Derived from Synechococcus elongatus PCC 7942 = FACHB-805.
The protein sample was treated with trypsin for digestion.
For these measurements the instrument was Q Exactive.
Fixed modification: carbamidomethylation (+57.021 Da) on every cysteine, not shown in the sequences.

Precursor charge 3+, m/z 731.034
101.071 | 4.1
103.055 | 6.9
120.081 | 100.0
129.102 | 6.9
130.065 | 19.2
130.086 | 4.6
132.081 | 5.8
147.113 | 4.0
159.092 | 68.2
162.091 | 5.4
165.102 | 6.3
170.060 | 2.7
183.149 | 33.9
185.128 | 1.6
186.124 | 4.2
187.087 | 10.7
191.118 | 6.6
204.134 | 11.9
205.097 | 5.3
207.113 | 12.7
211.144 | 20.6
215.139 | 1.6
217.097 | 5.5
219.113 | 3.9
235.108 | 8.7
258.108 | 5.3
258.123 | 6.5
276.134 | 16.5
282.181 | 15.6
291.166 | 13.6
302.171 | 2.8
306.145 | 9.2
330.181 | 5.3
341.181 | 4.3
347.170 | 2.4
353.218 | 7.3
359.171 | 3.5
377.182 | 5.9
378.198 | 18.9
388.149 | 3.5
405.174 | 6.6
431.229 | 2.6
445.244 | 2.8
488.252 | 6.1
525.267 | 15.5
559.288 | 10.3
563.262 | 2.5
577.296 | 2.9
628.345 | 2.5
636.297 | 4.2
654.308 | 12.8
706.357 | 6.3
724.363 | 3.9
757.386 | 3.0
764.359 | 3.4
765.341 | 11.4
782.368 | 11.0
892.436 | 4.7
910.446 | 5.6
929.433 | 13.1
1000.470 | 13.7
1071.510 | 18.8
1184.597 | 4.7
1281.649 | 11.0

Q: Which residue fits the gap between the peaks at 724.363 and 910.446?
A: A difference of 186.083 is observed; it matches tryptophan (W), residue mass 186.079.

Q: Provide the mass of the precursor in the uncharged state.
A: 2190.080 Da; that is (m/z − 1.00728) times 3.

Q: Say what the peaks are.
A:
Imm-Q	101.071
Imm-F	120.081
y1-H2O	129.102
y1-NH3	130.086
y1	147.113
Imm-W	159.092
internal-PL-CO	183.149
internal-LA	185.128
y2-H2O	186.124
internal-FA-CO	191.118
y2	204.134
internal-GF	205.097
a2	207.113
internal-PL	211.144
internal-LT	215.139
b2-H2O	217.097
internal-FA	219.113
b2	235.108
internal-QE	258.108
internal-AW	258.123
internal-FQ	276.134
internal-PLA	282.181
y3	291.166
internal-SLT	302.171
internal-TGF	306.145
b3-H2O	330.181
internal-AFQ	347.170
internal-PLAA	353.218
internal-TGFA	377.182
y4	378.198
internal-FQE	405.174
b4-H2O	431.229
b5-H2O	488.252
y5	525.267
internal-PLAAFQ	628.345
y6-H2O	636.297
y6	654.308
b7-H2O	706.357
b7	724.363
y7-H2O	764.359
y7-NH3	765.341
y7	782.368
b8-H2O	892.436
b8	910.446
y8	929.433
y9	1000.470
y10	1071.510
y11	1184.597
y12	1281.649

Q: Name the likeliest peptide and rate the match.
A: FSLTGFAWPLAAFQEFSSGK
How sure: very high, 98%